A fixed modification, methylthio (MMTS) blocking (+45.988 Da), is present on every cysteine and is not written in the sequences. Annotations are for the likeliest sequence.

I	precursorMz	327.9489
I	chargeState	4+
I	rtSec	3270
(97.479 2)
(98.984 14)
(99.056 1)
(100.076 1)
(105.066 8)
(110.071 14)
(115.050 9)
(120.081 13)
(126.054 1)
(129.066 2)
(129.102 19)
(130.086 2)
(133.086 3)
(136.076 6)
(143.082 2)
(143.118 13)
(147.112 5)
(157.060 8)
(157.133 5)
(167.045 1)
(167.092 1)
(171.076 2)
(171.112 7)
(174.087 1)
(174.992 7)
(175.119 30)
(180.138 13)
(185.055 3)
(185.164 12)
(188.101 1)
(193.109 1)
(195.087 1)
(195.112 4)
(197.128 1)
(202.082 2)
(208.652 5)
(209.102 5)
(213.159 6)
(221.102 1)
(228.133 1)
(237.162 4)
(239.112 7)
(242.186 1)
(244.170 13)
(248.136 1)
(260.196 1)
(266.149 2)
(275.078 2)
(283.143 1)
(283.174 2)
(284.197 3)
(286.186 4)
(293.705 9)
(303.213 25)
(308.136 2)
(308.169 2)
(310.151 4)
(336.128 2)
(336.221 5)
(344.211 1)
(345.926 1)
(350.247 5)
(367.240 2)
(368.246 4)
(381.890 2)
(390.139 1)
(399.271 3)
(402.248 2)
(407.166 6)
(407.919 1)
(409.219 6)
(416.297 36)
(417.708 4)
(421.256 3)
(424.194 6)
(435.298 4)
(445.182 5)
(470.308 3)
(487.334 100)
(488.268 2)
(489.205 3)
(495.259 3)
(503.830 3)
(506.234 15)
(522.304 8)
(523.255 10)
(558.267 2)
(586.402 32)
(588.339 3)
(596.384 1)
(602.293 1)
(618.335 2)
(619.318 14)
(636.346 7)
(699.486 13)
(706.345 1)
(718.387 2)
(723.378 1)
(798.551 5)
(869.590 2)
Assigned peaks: 175.12 [y1], 303.21 [y2], 416.30 [y3], 208.65 [y3++], 487.33 [y4], 244.17 [y4++], 586.40 [y5], 293.71 [y5++], 699.49 [y6], 350.25 [y6++], 798.55 [y7], 869.59 [y8], 435.30 [y8++], 503.83 [y9++], 336.22 [y9+++], 407.92 [y11+++], 202.08 [b2], 723.38 [b7], 286.19 [y2-NH3], 399.27 [y3-NH3], 470.31 [y4-NH3], 185.06 [b2-NH3], 706.35 [b7-NH3], 174.09 [a2], 143.12 [int. AV-CO], 171.11 [int. AV], 185.16 [int. VL-CO], 209.10 [int. HA], 213.16 [int. VL], 221.10 [int. TH-H2O], 239.11 [int. TH], 242.19 [int. LK], 284.20 [int. AVL], 308.17 [int. HAV], 310.15 [int. THA], 409.22 [int. THAV], 421.26 [int. HAVL], 424.19 [int. NTHA], 110.07 [immonium H]
Putative peptide: SNTHAVLVALKR
Match confidence: 99%
Modifications: none | Calculated monoisotopic mass: 1307.7674 Da | Share of listed intensity explained: 61% | Cleavages seen: 11 of 11 | From protein: Proteasome subunit alpha type-6 (PRE5, P40302) | Order not shown by the fragments: none

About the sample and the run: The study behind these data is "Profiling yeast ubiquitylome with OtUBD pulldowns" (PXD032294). The material is from Saccharomyces cerevisiae. Experimental condition: material: whole cell lysate, affinity pulldown eluate; medium: YPD; time: mid-exponential phase. Digestion: trypsin. Mass spectrometer: Q Exactive.